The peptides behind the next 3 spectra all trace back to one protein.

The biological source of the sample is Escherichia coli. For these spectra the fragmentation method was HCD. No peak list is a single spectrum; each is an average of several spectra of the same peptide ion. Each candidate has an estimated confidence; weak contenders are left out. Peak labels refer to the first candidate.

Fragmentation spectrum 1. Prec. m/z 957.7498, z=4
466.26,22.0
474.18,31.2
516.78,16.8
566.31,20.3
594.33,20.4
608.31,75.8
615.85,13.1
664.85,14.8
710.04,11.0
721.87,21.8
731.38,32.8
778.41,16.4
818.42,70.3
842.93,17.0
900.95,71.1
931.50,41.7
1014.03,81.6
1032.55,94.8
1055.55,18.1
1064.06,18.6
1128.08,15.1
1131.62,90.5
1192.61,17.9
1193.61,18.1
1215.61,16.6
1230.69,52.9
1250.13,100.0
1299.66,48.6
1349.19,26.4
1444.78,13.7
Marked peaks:
466.26 y4
594.33 y5 +Q
731.38 y6 +H
818.42 y7 +S
931.50 y8 +L
1032.55 y9 +T
516.78 y9^2+
1131.62 y10 +V
566.31 y10^2+
1230.69 y11 +V
615.85 y11^2+
1444.78 y13 +DV
1215.61 b11
608.31 b11^2+
664.85 b12^2+ +I
721.87 b13^2+ +N
778.41 b14^2+ +L
842.93 b15^2+ +E
1064.06 b19^2+
1128.08 b20^2+ +Q
1192.61 b21^2+ +E
1250.13 b22^2+ +D
1299.66 b23^2+ +V
1349.19 b24^2+ +V
1055.55 b19-NH3^2+
474.18 TQED internal
Top candidate: RRTEITANSADINLEDLITQEDVVVTLSHQGYVK (confidence 0.99)

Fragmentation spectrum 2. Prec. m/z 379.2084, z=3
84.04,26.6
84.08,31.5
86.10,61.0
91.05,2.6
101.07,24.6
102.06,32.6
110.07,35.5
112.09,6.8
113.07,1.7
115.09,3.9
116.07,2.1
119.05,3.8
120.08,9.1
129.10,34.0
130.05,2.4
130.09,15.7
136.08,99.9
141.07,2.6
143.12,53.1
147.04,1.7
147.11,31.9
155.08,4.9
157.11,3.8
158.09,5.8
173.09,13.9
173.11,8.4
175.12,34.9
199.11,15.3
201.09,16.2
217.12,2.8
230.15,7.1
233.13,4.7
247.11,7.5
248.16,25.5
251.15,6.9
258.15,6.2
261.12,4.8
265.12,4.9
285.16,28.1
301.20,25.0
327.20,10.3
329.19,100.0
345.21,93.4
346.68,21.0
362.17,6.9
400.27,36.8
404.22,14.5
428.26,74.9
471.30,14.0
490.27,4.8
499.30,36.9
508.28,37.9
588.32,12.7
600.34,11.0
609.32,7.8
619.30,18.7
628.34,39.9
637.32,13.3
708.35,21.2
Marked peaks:
147.11 y1 +K
248.16 y2 +T
345.21 y3 +P
173.11 y3^2+
508.28 y4 +Y
637.32 y5 +E
708.35 y6 +A
258.15 b2 +RT
329.19 b3 +A
428.26 b4 +V
499.30 b5 +A
628.34 b6 +E
129.10 y1-H2O
130.09 y1-NH3
230.15 y2-H2O
116.07 y2-NH3^2+
327.20 y3-H2O
490.27 y4-H2O
619.30 y5-H2O
301.20 a3
400.27 a4
471.30 a5
600.34 a6
155.08 TA-H2O internal
173.09 TA internal
199.11 PT internal
201.09 AE internal
233.13 YP-CO internal
261.12 YP internal
362.17 YPT internal
84.04 imm(E-H2O)
84.08 imm(K-NH3)
102.06 imm(E)
112.09 imm(R-NH3)
136.08 imm(Y)
Top candidate: RTAVAEYPTK (confidence 0.99)

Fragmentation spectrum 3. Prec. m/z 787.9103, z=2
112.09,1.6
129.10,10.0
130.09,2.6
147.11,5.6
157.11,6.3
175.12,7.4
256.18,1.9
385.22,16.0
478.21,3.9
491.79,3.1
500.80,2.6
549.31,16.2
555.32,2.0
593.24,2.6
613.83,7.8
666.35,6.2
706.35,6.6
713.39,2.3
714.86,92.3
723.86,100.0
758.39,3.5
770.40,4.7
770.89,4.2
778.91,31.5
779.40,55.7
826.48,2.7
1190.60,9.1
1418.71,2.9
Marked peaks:
147.11 y1 +K
478.21 y4 +ESD
593.24 y5 +D
1190.60 y11
1418.71 y13 +VE
256.18 b2 +RV
385.22 b3 +E
555.32 b5 +GI
713.39 b7 +SA
826.48 b8 +L
491.79 b9^2+ +R
549.31 b10^2+ +D
613.83 b11^2+ +E
714.86 b13^2+ +SD
129.10 y1-H2O
130.09 y1-NH3
706.35 b13-NH3^2+
778.91 precursor-H2O^2+
779.40 precursor-NH3^2+
112.09 imm(R-NH3)
Top candidate: RVEGISALRDESDK (confidence 0.99)

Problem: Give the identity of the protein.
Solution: DNA gyrase subunit A (gyrA, P0AES4).

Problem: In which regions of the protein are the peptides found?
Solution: RVEGISALRDESDK (285-298), RRTEITANSADINLEDLITQEDVVVTLSHQGYVK (517-550), RTAVAEYPTK (755-764).

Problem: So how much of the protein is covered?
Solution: Residues covered: 58; residues in the protein: 875; coverage: 7%.